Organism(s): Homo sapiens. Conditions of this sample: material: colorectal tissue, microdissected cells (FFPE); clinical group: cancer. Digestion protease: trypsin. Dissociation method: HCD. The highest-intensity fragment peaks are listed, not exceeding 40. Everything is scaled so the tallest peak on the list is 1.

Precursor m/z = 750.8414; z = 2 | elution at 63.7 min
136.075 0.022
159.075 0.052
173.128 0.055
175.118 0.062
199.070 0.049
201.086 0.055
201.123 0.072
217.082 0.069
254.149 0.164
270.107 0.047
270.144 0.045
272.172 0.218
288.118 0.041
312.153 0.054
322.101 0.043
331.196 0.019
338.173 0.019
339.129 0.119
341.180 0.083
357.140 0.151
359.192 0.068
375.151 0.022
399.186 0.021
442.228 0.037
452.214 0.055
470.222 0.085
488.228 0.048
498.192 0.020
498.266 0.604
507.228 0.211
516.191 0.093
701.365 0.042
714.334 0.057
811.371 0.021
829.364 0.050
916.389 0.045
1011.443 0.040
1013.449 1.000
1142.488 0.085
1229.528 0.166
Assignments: 175.118 -> y1 | 272.172 -> y2 | 498.266 -> y4 | 714.334 -> y6 | 829.364 -> y7 | 916.389 -> y8 | 1013.449 -> y9 | 507.228 -> y9^2+ | 1142.488 -> y10 | 159.075 -> b2 | 359.192 -> b4 | 488.228 -> b5 | 1229.528 -> b12 | 254.149 -> b3-H2O | 341.180 -> b4-H2O | 470.222 -> b5-H2O | 331.196 -> a4 | 173.128 -> SI-CO internal | 199.070 -> SE-H2O internal | 201.123 -> SI internal | 217.082 -> SE internal | 516.191 -> PSDTD internal
Proposed peptide: ASISEPSDTDPEPR, probability 0.99
Modifications: none
Calculated monoisotopic mass: 1499.6740 Da
Precursor error: -3.8 ppm
Backbone bonds with an ion: 9 of 13
Neutral mass: 1499.668 Da
Order not fixed by the main ion series: A1-S2, I3-S4, T9-D10, P11-E12